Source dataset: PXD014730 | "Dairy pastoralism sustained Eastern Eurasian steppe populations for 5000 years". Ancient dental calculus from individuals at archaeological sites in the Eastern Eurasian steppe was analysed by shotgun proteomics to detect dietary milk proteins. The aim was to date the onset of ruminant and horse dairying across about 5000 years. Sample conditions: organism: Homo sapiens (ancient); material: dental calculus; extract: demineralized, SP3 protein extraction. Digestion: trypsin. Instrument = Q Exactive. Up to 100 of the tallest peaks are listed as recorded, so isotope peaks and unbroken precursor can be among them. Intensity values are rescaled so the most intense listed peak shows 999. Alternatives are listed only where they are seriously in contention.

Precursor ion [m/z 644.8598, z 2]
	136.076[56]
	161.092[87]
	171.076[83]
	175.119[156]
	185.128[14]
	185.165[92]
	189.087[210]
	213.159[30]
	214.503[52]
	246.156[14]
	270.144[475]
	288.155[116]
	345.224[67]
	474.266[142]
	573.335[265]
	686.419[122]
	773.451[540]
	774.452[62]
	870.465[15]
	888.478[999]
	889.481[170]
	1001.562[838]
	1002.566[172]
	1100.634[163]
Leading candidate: TSVLDSLIDVAR - very strong
Modified residues: none | Molecular formula: C55H97N15O20 | Calculated mass: 1287.7034 Da | Matched intensity: 95% | Backbone bonds with an ion: 9 of 11 | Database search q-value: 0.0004
Fragment ions: 175.119 -> y1, 246.156 -> y2, 345.224 -> y3, 573.335 -> y5, 686.419 -> y6, 773.451 -> y7, 888.478 -> y8, 1001.562 -> y9, 1100.634 -> y10, 189.087 -> b2, 288.155 -> b3, 870.465 -> y8-H2O, 171.076 -> b2-H2O, 270.144 -> b3-H2O, 161.092 -> a2, 185.165 -> internal VL-CO, 213.159 -> internal VL, 774.452 -> y7 isotope, 889.481 -> y8 isotope, 1002.566 -> y9 isotope